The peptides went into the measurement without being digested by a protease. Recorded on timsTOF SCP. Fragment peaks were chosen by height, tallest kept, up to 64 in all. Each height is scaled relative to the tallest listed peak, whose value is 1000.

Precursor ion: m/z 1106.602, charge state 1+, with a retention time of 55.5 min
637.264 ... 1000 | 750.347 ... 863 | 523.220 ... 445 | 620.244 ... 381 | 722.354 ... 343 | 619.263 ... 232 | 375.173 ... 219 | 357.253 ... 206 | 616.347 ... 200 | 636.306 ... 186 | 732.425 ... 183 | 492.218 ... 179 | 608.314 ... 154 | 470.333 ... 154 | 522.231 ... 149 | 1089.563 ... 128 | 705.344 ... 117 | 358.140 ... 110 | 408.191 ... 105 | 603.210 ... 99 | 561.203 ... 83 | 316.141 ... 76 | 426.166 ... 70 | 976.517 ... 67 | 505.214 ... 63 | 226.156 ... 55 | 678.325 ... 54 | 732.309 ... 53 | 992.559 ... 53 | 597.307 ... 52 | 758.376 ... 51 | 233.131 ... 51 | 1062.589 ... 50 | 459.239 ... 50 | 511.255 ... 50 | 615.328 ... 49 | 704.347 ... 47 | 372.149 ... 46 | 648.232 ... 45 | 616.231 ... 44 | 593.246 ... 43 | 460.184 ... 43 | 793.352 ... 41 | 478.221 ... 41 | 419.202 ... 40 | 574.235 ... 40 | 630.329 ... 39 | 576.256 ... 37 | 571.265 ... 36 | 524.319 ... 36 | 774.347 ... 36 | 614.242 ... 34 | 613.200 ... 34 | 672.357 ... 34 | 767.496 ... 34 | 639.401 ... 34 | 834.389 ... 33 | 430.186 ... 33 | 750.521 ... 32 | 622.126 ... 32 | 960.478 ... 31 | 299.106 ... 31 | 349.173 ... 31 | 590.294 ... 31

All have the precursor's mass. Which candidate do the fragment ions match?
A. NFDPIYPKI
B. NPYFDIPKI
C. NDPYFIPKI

Result: B, NPYFDIPKI.

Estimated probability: 99%
Fragment annotation:
* 226.156 = PK internal
* 357.253 = y3
* 375.173 = b3
* 408.191 = PYF internal
* 426.166 = YFD internal
* 470.333 = y4
* 505.214 = b4-NH3
* 522.231 = b4
* 523.220 = PYFD internal
* 619.263 = b5-H2O
* 620.244 = b5-NH3
* 636.306 = PYFDI internal
* 637.264 = b5
* 722.354 = a6
* 732.309 = b6-H2O
* 732.425 = y6
* 750.347 = b6
* 992.559 = y8
* 1089.563 = parent-NH3